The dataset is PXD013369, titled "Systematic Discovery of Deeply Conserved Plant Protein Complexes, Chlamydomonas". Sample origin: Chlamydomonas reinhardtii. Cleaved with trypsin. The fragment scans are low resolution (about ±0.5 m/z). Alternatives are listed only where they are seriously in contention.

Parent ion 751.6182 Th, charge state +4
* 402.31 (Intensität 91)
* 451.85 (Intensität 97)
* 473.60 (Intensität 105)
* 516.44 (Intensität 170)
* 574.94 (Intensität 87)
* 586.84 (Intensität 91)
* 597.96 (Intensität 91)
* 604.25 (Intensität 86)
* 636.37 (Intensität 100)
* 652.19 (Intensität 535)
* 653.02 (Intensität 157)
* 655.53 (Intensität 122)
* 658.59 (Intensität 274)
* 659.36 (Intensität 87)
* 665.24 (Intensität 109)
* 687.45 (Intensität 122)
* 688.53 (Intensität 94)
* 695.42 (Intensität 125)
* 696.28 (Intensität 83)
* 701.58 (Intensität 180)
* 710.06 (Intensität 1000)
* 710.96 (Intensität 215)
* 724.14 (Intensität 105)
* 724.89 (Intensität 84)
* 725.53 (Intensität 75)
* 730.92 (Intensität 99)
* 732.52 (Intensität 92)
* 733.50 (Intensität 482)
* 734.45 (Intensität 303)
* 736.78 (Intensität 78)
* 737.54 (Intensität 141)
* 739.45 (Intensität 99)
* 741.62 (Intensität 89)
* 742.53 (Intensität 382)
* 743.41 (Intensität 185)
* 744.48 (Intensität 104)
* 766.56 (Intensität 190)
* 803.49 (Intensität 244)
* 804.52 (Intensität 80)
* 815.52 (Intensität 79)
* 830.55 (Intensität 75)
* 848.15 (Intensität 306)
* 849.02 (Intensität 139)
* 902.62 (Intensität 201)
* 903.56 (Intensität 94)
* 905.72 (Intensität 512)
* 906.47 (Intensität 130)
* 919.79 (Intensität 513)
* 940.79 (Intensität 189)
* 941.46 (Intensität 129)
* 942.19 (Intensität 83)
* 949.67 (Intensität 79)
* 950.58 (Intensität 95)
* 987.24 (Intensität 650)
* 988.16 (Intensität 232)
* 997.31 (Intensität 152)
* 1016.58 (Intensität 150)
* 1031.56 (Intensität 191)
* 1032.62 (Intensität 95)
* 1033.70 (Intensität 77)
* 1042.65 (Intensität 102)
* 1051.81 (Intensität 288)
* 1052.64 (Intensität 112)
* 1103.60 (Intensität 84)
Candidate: MLRPAYAVEYDYLPAHQC(+57.02)HPTLETK
Match confidence: probable
Modified residues: carbamidomethylation on C18; Molecular formula: C135H203N35O39S2; Precursor mass error: +0.6 ppm; Share of listed intensity explained: 43%; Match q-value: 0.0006; Species: Chlamydomonas reinhardtii
Ion assignments: {"b7(2+)": 402.31, "b8(2+)": 451.85, "b9(2+)": 516.44, "b11(2+)": 655.53, "y12(2+)": 710.06, "b6": 732.52, "b12(2+)": 736.78, "y13(2+)": 766.56, "b7": 803.49, "b7 isotope": 804.52, "y14(2+)": 848.15, "b8": 902.62, "b8 isotope": 903.56, "y15(2+)": 905.72, "b23(3+)": 919.79, "y16(2+)": 987.24, "b9": 1031.56, "b9 isotope": 1032.62, "y17(2+)": 1051.81}